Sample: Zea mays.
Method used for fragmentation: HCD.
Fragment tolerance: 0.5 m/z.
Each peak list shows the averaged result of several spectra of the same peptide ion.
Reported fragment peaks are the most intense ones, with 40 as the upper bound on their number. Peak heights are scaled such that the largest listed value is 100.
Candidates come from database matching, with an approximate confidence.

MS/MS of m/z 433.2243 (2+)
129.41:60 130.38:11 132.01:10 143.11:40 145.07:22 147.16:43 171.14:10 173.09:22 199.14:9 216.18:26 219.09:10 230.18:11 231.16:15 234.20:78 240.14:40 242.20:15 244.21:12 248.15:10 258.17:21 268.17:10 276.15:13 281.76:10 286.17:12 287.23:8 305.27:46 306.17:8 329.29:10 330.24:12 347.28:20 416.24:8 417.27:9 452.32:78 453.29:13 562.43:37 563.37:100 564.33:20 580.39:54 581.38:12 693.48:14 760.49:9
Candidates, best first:
* DGLQFASK	99%
Theoretical neutral mass: 864.4341 Da
Intensity explained: 61%
Cleavages seen: 6 of 7
Annotated peaks:
129.41 60 none
130.38 11 none
132.01 10 none
143.11 40 none
145.07 22 a2
147.16 43 y1
171.14 10 none
173.09 22 b2
199.14 9 none
216.18 26 y2-H2O
219.09 10 none
230.18 11 none
231.16 15 none
234.20 78 y2
240.14 40 none
242.20 15 none
244.21 12 none
248.15 10 none
258.17 21 a3
268.17 10 b3-H2O
276.15 13 none
281.76 10 none
286.17 12 b3
287.23 8 none
305.27 46 y3
306.17 8 none
329.29 10 none
330.24 12 none
347.28 20 y6(2+)
416.24 8 none
417.27 9 none
452.32 78 y4
453.29 13 y4 isotope
562.43 37 none
563.37 100 y5-NH3
564.33 20 y5-NH3 isotope
580.39 54 y5
581.38 12 y5 isotope
693.48 14 y6
760.49 9 none